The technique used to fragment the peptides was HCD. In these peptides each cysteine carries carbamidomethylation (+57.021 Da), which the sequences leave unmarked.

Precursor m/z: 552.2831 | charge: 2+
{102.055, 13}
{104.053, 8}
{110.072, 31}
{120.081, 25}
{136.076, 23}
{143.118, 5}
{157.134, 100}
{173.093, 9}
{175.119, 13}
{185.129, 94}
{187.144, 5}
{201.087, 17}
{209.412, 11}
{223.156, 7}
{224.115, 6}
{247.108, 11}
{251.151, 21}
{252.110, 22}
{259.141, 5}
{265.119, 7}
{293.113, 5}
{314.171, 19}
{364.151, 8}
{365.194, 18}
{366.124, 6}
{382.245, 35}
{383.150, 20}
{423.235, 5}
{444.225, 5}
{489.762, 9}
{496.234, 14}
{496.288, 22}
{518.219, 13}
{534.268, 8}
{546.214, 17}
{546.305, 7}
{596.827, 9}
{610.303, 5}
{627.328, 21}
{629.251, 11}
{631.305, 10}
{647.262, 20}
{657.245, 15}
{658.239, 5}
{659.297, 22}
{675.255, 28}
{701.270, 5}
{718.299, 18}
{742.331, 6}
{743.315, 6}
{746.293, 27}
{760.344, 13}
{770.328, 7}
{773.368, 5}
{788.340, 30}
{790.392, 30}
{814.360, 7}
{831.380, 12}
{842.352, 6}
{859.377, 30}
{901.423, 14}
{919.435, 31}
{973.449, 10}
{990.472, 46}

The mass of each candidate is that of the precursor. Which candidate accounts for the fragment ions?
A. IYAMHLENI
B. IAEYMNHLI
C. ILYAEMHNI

B
Matched b and y ions per candidate: 2 for A, 9 for B and 1 for C.

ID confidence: 0.99
Peak assignments: 382.245: y3; 496.288: y4; 627.328: y5; 790.392: y6; 919.435: y7; 990.472: y8; 185.129: b2; 314.171: b3; 859.377: b7; 610.303: y5-NH3; 773.368: y6-NH3; 901.423: y7-H2O; 973.449: y8-NH3; 842.352: b7-NH3; 157.134: a2; 831.380: a7; 173.093: internal-AE-CO; 201.087: internal-AE; 223.156: internal-HL-CO; 224.115: internal-NH-CO; 251.151: internal-HL; 252.110: internal-NH; 265.119: internal-EY-CO; 293.113: internal-EY; 364.151: internal-AEY; 365.194: internal-NHL; 383.150: internal-MNH; 496.234: internal-MNHL; 546.214: internal-YMNH; 102.055: imm(E); 104.053: imm(M); 110.072: imm(H); 136.076: imm(Y)